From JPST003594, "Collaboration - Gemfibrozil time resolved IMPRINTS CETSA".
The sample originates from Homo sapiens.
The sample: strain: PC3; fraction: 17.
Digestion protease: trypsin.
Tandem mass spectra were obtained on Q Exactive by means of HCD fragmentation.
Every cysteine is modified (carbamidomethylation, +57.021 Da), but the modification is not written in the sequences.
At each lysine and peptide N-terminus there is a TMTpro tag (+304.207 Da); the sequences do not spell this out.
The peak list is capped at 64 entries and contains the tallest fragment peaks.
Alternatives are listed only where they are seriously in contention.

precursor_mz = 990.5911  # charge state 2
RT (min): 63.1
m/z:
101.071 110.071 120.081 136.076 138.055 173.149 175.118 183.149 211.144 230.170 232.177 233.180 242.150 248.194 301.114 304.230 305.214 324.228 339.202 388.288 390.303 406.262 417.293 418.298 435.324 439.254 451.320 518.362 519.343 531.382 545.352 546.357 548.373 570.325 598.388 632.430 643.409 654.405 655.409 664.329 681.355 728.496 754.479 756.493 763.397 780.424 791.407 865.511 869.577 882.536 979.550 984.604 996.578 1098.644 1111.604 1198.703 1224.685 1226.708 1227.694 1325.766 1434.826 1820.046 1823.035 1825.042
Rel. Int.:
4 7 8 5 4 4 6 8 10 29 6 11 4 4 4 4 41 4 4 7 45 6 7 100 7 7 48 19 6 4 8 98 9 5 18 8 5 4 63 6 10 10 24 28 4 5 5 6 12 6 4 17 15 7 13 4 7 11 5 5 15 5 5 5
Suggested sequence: LQPLLDNQVGFK
Confidence: 0.99
Next best: none close
Modified residues: only the fixed ones | Precursor mass error: -1.2 ppm | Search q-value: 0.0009 | Species: Homo sapiens | Neutral mass: 1979.168 Da | Termini: one end was not made by the enzyme
Matched peaks: 418.30 (b1), 546.36 (b2), 655.41 (y3), 451.32 (y1), 390.30 (a1), 305.21 (whole tag), 756.49 (b4), 754.48 (y4), 518.36 (a2), 598.39 (y2), 984.60 (b6), 1434.83 (y10), 996.58 (y6), 1111.60 (y7), 869.58 (b5), 1226.71 (b8), 211.14 (int(PL)), 728.50 (a4), 681.36 (int(PLLDNQ)), 183.15 (int(PL-CO)), 120.08 (imm. F), 439.25 (int(PLLD)), 1224.69 (y8), 1098.64 (b7), 865.51 (y5-NH3), 882.54 (y5), 643.41 (b3), 1325.77 (b9), 101.07 (imm. Q), 339.20 (int(QPL)), 324.23 (int(PLL)), 979.55 (y6-NH3), 1198.70 (a8)